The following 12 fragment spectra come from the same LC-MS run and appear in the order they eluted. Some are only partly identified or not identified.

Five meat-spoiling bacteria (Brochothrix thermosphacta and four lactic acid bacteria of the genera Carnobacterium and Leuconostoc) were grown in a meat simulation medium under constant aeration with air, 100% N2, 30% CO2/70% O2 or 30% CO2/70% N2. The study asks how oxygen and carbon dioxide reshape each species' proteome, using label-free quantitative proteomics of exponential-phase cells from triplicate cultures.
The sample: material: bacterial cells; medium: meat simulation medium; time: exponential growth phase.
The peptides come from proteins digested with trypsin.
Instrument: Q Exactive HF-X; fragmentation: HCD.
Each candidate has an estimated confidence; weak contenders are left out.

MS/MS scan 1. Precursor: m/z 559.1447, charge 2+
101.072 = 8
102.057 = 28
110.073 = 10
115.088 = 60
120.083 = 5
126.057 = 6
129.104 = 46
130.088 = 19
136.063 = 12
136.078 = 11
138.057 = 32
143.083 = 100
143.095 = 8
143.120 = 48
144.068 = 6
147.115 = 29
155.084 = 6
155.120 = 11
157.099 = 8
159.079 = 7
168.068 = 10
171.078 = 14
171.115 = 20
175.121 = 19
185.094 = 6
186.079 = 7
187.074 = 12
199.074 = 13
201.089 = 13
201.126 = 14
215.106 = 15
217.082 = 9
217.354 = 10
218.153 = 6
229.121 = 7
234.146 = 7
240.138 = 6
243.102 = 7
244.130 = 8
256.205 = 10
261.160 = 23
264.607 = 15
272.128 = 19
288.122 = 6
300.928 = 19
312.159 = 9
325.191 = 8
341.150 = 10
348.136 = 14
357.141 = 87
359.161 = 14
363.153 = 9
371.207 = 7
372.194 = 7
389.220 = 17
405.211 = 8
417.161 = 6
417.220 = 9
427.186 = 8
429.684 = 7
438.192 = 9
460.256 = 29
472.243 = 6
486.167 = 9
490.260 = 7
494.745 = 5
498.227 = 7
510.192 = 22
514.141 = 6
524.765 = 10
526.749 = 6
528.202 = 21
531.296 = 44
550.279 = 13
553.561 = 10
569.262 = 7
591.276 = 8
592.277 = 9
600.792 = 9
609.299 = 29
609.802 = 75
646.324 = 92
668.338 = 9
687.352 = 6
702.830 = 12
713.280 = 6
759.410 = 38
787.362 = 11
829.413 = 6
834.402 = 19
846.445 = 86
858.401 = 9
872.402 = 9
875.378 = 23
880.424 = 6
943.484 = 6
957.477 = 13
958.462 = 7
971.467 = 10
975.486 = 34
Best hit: no peptide assigned

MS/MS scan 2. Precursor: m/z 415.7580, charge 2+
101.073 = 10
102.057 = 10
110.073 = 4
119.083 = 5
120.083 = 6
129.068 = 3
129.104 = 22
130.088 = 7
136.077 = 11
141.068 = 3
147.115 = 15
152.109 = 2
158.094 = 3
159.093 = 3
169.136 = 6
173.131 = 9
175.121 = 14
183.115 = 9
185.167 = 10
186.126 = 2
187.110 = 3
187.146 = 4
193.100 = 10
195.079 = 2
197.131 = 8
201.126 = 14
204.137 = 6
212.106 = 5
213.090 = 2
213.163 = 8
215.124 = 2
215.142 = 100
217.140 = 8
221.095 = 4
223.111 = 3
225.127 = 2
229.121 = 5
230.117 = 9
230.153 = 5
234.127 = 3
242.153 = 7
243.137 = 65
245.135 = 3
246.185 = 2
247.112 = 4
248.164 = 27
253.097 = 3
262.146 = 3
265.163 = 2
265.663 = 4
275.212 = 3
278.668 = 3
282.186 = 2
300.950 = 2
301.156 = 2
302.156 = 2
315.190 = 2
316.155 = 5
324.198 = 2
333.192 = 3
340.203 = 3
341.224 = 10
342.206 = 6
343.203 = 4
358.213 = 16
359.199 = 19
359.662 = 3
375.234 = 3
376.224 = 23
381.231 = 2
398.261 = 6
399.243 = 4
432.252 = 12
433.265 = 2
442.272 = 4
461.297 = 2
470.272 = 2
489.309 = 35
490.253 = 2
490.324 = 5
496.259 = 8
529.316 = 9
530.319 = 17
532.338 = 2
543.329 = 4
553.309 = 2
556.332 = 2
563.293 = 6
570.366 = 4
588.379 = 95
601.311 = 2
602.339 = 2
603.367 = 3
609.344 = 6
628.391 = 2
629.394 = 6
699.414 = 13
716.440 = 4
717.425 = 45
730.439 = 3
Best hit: LEVIQTK (confidence 95%)
Mods: none | Precursor error: +12.7 ppm | Bonds covered: 6 of 6 | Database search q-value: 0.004 | Order not shown by the fragments: none
Matched peaks: 147.115: y1+ +K, 248.164: y2+ +T, 376.224: y3+ +Q, 489.309: y4+ +I, 588.379: y5+ +V, 717.425: y6+ +E, 243.137: b2+ +LE, 342.206: b3+ +V, 129.104: y1-H2O+, 130.088: y1-NH3+, 230.153: y2-H2O+, 358.213: y3-H2O+, 359.199: y3-NH3+, 570.366: y5-H2O+, 699.414: y6-H2O+, 225.127: b2-H2O+, 324.198: b3-H2O+, 215.142: a2+, 185.167: int. VI-CO, 201.126: int. EV-CO, 212.106: int. QT-H2O, 213.163: int. VI, 229.121: int. EV, 230.117: int. QT, 242.153: int. IQ, 341.224: int. VIQ, 343.203: int. IQT, 442.272: int. VIQT, 101.073: imm Q, 102.057: imm E

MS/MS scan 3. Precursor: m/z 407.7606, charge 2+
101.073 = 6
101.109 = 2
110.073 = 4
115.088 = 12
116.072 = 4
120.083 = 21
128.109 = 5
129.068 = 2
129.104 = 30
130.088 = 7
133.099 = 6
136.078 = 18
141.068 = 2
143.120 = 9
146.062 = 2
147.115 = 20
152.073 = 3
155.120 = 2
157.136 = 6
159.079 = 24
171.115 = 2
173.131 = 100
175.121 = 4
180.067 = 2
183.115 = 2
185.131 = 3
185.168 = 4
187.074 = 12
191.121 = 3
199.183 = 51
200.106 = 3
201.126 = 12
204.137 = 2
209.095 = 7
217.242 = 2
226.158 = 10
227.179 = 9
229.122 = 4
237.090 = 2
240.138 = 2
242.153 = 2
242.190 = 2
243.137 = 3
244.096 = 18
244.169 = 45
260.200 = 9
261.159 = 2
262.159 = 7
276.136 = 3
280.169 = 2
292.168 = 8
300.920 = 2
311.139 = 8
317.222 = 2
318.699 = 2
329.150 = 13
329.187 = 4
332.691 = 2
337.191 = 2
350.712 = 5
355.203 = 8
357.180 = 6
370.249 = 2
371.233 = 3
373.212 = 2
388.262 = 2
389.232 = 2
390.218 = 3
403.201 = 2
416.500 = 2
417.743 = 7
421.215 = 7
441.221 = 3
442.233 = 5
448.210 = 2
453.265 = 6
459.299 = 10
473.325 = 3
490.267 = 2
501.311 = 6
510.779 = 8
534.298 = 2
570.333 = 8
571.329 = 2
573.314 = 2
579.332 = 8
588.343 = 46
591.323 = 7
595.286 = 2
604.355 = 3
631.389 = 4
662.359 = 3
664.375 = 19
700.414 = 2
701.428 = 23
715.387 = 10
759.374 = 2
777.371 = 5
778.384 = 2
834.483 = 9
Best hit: IIEAQLK (confidence 95%)
Mods: none | Precursor error: +13.1 ppm | Bonds covered: 6 of 6 | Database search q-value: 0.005 | Order not shown by the fragments: none
Matched peaks: 147.115: y1+ +K, 260.200: y2+ +L, 388.262: y3+ +Q, 459.299: y4+ +A, 588.343: y5+ +E, 701.428: y6+ +I, 227.179: b2+ +II, 129.104: y1-H2O+, 130.088: y1-NH3+, 242.190: y2-H2O+, 370.249: y3-H2O+, 371.233: y3-NH3+, 570.333: y5-H2O+, 199.183: a2+, 311.139: int. EAQ-H2O, 329.150: int. EAQ, 442.233: int. IEAQ, 101.073: imm Q, 101.109: imm K
Another precursor seems to contribute: SLDAGIYKEPK (3+), giving 201.126: b2+, 244.169: y2+, 373.212: y3+, 501.311: y4+, 664.375: y5+, 834.483: y7+

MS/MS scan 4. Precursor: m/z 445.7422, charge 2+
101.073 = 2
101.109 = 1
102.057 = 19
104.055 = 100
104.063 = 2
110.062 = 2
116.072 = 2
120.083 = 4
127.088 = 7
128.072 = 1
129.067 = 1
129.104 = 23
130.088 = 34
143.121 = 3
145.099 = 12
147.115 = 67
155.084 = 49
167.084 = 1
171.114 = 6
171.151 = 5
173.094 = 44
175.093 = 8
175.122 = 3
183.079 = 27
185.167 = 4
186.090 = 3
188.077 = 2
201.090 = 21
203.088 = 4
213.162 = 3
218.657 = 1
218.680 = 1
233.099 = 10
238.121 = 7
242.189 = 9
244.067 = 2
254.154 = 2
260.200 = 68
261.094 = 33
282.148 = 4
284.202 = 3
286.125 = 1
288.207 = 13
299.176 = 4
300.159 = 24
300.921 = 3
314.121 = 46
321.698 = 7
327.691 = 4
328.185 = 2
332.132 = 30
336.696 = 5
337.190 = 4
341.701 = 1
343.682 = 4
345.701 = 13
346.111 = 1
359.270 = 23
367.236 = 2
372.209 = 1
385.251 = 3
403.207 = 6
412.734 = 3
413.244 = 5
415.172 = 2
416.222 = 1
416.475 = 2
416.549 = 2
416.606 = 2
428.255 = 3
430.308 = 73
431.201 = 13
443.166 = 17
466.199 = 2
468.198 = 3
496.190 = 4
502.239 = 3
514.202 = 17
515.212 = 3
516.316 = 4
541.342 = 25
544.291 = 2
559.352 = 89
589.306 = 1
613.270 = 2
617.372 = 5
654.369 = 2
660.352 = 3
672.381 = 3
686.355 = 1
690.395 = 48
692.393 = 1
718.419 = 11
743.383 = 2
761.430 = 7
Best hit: EAMEAVIK (confidence 98%)
Mods: none | Precursor error: +13.4 ppm | Bonds covered: 7 of 7 | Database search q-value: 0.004 | Order not shown by the fragments: none
Matched peaks: 147.115: y1+ +K, 260.200: y2+ +I, 359.270: y3+ +V, 430.308: y4+ +A, 559.352: y5+ +E, 690.395: y6+ +M, 345.701: y6++, 761.430: y7+ +A, 201.090: b2+ +EA, 332.132: b3+ +M, 129.104: y1-H2O+, 130.088: y1-NH3+, 242.189: y2-H2O+, 541.342: y5-H2O+, 672.381: y6-H2O+, 336.696: y6-H2O++, 337.190: y6-NH3++, 183.079: b2-H2O+, 314.121: b3-H2O+, 443.166: b4-H2O+, 514.202: b5-H2O+, 613.270: b6-H2O+, 102.057: a1+, 173.094: a2+, 143.121: int. AV-CO, 171.114: int. AV, 175.093: int. AM-CO, 185.167: int. VI-CO, 203.088: int. AM, 213.162: int. VI, 233.099: int. ME-CO, 261.094: int. ME, 282.148: int. EAV-H2O, 284.202: int. AVI, 300.159: int. EAV, 413.244: int. EAVI, 431.201: int. MEAV, 101.109: imm K, 104.055: imm M

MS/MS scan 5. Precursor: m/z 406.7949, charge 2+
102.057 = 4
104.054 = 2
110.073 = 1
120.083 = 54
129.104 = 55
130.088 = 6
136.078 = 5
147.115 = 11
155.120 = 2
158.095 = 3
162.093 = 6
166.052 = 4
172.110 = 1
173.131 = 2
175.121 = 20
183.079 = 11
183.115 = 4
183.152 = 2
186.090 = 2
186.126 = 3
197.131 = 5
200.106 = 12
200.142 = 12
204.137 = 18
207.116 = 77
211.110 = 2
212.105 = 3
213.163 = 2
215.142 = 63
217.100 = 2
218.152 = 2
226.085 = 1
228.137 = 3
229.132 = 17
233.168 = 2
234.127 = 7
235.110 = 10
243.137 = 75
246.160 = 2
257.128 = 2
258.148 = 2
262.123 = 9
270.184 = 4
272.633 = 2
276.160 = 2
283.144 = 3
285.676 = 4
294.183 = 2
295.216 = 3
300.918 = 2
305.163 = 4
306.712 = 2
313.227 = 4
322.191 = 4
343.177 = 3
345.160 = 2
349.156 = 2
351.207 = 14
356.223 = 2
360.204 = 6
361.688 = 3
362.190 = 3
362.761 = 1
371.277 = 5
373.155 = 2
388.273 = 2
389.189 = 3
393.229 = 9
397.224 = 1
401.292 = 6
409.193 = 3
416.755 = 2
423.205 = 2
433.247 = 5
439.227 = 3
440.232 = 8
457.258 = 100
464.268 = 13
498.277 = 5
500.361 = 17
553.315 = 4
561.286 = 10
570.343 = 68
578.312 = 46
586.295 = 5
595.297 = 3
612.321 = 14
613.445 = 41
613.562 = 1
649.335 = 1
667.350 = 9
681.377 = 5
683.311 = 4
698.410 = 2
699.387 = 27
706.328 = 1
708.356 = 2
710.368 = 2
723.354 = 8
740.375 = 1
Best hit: AKLVLIR (confidence 65%)
Matched peaks: 175.121: y1+ +R, 401.292: y3+ +LI, 500.361: y4+ +V, 613.445: y5+ +L, 371.277: y6++ +K, 200.142: b2+ +AK, 313.227: b3+ +L, 158.095: y1-NH3+, 362.761: y6-NH3++, 183.115: b2-NH3+, 295.216: b3-H2O+
Another precursor seems to contribute: SFNAAFR (2+), giving 235.110: b2+, 322.191: y2+, 349.156: b3+, 393.229: y3+, 464.268: y4+, 578.312: y5+

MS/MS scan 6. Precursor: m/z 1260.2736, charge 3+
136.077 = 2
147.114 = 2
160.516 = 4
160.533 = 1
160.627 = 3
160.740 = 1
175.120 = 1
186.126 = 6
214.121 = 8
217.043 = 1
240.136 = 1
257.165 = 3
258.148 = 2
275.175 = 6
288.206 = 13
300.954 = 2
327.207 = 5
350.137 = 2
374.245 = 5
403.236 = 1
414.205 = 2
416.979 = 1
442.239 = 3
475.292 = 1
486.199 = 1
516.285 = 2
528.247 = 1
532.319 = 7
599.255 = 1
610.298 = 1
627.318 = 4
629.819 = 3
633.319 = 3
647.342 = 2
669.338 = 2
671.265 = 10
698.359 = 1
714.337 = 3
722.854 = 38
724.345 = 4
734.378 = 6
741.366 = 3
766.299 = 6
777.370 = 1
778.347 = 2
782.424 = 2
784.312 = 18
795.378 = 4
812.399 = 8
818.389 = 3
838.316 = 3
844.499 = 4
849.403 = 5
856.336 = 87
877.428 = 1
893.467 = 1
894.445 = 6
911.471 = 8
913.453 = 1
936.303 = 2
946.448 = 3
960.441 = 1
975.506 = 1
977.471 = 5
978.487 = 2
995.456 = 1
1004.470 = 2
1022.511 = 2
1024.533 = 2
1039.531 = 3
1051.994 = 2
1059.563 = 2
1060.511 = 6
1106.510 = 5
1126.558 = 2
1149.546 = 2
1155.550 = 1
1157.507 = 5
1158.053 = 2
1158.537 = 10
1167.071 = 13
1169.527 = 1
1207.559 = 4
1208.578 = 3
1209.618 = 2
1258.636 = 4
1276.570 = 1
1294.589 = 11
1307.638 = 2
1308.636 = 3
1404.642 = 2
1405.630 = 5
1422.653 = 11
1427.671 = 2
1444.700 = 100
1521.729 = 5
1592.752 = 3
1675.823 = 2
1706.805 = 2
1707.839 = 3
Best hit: no peptide assigned

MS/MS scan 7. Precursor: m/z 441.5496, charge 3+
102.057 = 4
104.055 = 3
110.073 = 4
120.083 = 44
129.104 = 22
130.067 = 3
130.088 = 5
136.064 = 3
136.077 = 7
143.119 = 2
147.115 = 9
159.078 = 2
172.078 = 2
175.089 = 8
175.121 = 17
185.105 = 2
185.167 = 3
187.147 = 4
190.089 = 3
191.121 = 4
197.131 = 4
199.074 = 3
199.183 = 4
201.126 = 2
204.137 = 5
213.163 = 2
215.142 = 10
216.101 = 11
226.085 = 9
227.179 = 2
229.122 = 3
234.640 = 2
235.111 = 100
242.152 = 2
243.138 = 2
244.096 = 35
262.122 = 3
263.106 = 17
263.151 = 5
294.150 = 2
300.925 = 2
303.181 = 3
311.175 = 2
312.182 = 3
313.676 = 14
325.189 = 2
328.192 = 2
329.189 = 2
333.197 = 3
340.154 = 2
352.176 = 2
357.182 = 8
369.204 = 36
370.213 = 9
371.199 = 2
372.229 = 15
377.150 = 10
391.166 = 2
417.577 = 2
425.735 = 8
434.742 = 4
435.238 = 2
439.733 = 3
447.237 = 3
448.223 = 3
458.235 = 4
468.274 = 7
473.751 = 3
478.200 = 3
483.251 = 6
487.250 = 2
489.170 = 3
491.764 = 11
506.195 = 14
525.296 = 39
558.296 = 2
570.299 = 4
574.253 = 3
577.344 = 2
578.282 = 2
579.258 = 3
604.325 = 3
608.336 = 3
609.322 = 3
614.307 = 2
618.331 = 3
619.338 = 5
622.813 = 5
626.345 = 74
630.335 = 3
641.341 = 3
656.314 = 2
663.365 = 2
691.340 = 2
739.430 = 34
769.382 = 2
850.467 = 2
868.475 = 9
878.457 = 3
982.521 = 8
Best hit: not identified

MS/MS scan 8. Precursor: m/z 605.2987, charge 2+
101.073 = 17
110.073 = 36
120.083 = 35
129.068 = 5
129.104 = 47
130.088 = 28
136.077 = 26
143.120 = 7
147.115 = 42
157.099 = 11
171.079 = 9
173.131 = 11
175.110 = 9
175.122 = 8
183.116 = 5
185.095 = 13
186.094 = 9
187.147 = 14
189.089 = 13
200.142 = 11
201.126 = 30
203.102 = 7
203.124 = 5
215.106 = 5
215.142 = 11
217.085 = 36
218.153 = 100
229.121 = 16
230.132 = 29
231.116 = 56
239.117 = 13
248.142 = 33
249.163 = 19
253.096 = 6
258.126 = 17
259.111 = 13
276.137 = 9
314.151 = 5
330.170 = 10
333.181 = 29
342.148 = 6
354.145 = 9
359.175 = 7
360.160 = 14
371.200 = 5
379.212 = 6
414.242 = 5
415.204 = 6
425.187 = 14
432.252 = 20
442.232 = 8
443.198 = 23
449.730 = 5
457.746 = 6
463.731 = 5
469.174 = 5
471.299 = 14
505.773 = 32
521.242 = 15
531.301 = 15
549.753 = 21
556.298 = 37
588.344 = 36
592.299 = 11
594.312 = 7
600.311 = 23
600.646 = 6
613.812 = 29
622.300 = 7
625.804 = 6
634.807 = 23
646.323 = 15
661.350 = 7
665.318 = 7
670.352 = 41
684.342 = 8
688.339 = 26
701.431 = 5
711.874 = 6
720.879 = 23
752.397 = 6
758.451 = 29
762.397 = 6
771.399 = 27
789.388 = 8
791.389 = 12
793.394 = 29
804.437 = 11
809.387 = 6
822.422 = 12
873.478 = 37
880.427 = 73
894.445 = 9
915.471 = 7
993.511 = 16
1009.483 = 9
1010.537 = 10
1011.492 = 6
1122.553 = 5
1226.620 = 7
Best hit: TDISFDNIER (confidence 85%)
Mods: none | Precursor error: +12.8 ppm | Bonds covered: 6 of 9 | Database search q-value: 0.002 | Order not shown by the fragments: T1-D2, N7-E9
Matched peaks: 175.122: y1+ +R, 531.301: y4+ +NIE, 646.323: y5+ +D, 793.394: y6+ +F, 880.427: y7+ +S, 993.511: y8+ +I, 217.085: b2+ +TD, 330.170: b3+ +I, 189.089: a2+, 120.083: imm F

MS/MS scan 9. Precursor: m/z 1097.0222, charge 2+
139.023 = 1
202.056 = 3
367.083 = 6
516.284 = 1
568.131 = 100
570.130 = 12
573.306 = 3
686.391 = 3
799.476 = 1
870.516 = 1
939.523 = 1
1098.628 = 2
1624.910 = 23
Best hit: no confident match

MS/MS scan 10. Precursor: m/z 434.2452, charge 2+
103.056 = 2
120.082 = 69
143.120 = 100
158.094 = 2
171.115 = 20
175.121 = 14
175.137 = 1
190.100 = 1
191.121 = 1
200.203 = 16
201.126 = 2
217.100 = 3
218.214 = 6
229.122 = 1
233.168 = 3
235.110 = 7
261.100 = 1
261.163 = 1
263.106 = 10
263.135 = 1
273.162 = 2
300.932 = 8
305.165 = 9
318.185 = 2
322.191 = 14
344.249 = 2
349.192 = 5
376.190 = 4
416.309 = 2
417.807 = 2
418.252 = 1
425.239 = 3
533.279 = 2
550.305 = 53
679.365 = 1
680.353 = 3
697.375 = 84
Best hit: GLFDIFR (confidence 60%)
Matched peaks: 175.121: y1+ +R, 322.191: y2+ +F, 550.305: y4+ +DI, 697.375: y5+ +F, 349.192: y5++, 171.115: b2+ +GL, 318.185: b3+ +F, 158.094: y1-NH3+, 305.165: y2-NH3+, 418.252: y3-NH3+, 533.279: y4-NH3+, 679.365: y5-H2O+, 680.353: y5-NH3+, 143.120: a2+, 425.239: prec-H2O++, 201.126: int. DI-CO, 229.122: int. DI, 233.168: int. LF-CO, 235.110: int. FD-CO, 261.163: int. LF, 263.106: int. FD, 376.190: int. LFD, 120.082: imm F

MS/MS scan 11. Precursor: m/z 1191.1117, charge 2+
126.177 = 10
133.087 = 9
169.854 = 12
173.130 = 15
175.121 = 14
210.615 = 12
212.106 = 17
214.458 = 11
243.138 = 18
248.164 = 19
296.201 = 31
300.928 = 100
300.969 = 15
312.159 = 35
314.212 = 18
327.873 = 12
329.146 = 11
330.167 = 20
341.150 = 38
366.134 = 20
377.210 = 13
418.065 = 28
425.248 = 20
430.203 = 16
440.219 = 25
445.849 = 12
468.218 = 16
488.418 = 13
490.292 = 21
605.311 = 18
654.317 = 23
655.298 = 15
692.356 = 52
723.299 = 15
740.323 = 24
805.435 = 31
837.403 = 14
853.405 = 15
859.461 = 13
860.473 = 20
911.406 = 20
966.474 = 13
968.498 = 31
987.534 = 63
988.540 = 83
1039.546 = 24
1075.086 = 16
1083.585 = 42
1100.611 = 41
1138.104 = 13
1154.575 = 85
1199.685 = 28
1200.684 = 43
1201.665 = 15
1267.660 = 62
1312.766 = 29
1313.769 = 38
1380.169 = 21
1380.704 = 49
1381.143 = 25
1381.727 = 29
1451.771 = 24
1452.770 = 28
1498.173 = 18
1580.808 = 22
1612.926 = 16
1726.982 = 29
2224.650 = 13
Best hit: unassigned

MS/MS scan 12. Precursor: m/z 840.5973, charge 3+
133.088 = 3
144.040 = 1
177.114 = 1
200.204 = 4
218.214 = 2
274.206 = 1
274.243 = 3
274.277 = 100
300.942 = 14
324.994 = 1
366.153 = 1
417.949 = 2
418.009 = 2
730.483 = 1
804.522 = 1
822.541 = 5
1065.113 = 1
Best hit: no confident match